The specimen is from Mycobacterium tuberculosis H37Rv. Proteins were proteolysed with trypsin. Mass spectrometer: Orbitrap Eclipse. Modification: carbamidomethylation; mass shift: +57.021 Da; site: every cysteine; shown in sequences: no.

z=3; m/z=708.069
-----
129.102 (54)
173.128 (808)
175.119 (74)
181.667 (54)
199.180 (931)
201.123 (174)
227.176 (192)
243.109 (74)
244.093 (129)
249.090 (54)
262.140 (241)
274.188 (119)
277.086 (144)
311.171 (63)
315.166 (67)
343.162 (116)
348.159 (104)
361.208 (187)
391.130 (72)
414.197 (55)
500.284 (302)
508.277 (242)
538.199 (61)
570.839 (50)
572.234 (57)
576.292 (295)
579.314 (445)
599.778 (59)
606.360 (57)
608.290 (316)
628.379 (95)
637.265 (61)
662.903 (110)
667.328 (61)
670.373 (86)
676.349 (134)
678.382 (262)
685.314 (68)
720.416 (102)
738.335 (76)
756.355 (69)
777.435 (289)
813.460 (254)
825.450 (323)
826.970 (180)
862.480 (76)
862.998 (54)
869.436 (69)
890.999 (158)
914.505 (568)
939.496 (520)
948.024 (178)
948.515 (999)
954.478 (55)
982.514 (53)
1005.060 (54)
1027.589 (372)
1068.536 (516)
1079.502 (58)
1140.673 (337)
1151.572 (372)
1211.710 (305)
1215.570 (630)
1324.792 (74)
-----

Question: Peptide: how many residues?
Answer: It contains 20 residues.

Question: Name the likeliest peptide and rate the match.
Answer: LIN(deam)GAVNDLALITGQKPEVR
Confidence in the match: 0.99

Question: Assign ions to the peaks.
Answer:
175.119 → y1
199.180 → a2
227.176 → b2
244.093 → int(N(deam)GA)
274.188 → y2
343.162 → int(NDL)
414.197 → int(NDLA)
500.284 → y4
570.839 → y10++
606.360 → y11++
628.379 → y5
662.903 → y12++
670.373 → y19+++
720.416 → y13++
777.435 → y14++
813.460 → y7
826.970 → y15++
862.480 → y16++
890.999 → y17++
914.505 → y8
948.515 → y18++
982.514 → b10
1005.060 → y19++
1027.589 → y9
1140.673 → y10
1211.710 → y11
1324.792 → y12